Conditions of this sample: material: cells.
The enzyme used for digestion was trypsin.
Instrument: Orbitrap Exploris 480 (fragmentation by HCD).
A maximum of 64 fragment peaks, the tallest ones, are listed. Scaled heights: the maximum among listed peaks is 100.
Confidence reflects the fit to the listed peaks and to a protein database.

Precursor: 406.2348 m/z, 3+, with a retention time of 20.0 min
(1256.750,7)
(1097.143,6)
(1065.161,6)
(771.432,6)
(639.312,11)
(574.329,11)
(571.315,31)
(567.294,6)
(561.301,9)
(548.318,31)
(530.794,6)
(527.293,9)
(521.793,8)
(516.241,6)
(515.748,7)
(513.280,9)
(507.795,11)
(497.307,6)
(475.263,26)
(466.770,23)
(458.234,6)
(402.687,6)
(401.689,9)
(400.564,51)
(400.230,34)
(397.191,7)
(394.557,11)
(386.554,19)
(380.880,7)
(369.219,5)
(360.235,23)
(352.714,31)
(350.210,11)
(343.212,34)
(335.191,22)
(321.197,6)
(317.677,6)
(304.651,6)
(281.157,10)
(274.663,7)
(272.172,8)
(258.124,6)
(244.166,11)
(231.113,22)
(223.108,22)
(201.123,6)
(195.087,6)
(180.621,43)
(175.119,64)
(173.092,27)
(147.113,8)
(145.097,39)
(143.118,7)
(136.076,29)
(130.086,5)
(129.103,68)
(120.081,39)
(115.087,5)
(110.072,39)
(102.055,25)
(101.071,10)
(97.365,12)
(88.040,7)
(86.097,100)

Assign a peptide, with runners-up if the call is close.
QRLDRPYIR
ID confidence: 0.95

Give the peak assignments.
86.097 -> imm L/I, 88.040 -> imm D, 101.071 -> a1, 136.076 -> imm Y, 175.119 -> y1, 274.663 -> y4²⁺, 335.191 -> b5²⁺, 352.714 -> y5²⁺, 400.230 -> precursor-H2O³⁺, 400.564 -> precursor-NH3³⁺, 466.770 -> y7²⁺, 513.280 -> b4, 521.793 -> b8²⁺, 548.318 -> y4

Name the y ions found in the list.
y1, y4, y5 and y7.

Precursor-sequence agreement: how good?
The error is -0.9 ppm, given a calculated m/z of 406.2352.